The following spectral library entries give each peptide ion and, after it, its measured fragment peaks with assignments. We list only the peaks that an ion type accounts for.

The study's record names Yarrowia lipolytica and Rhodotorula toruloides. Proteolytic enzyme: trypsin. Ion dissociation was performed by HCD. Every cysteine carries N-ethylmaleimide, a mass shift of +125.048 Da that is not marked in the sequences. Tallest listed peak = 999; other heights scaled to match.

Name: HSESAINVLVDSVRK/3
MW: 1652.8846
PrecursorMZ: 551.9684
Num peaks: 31
110.070 189 imm. H
129.102 50 y1-H2O+
130.086 37 y1-NH3+
147.112 85 y1+
186.123 52 int. NV-CO
214.120 41 int. NV
225.099 41 b2+
228.133 50 int. IN
302.674 48 y5++
313.151 117 b6++
352.209 60 y6++
370.171 184 b7++
408.749 159 y7++
419.706 261 b8++
476.247 112 b9++
489.314 231 y4+
494.199 84 b5-H2O+
512.210 398 b5+
545.965 166 prec-H2O+++
546.292 84 prec-NH3+++
604.341 583 y5+
625.295 280 b6+
703.410 999 y6+
739.336 926 b7+
758.917 176 y14++
810.411 64 a8+
816.493 635 y7+
838.406 500 b8+
915.564 148 y8+
951.486 122 b9+
1029.599 94 y9+
Certainty: 99%

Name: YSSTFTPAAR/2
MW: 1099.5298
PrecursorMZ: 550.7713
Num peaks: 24
120.080 42 imm. F
136.075 729 imm. Y
175.119 108 y1+
189.087 41 int. ST
221.128 33 int. TF-CO
223.107 474 a2+
233.092 126 b2-H2O+
249.123 36 int. TF
251.102 321 b2+
320.124 144 b3-H2O+
331.686 31 y6++
373.203 74 y7-H2O++
397.221 43 y4-NH3+
414.246 539 y4+
416.719 176 y8-H2O++
421.172 79 b4-H2O+
515.294 554 y5+
541.768 56 prec-H2O++
662.362 639 y6+
763.409 394 y7+
832.431 48 y8-H2O+
850.440 999 y8+
919.461 64 y9-H2O+
937.472 450 y9+
Certainty: 99%

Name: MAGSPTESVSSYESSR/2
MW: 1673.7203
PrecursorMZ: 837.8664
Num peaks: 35
171.112 36 int. PT-CO
175.088 109 a2+
181.097 35 int. PT-H2O
199.107 53 int. PT
203.083 165 b2+
216.096 41 int. AGS
260.105 81 b3+
262.151 26 y2+
310.140 59 int. PTE-H2O
319.142 72 a4+
328.151 50 int. PTE
329.126 63 b4-H2O+
347.137 138 b4+
349.182 98 y3+
415.181 35 int. SPTE
478.222 45 y4+
641.291 48 y5+
655.796 59 y12-H2O++
664.801 571 y12++
699.310 54 y13-H2O++
727.825 52 y14-H2O++
728.322 119 y6+
763.341 44 y15-H2O++
772.351 45 y15++
815.352 535 y7+
828.861 118 prec-H2O++
914.417 204 y8+
1001.451 430 y9+
1112.496 40 y10-H2O+
1130.494 241 y10+
1231.543 227 y11+
1310.579 67 y12-H2O+
1328.596 999 y12+
1415.610 36 y13+
1472.647 139 y14+
Certainty: 99%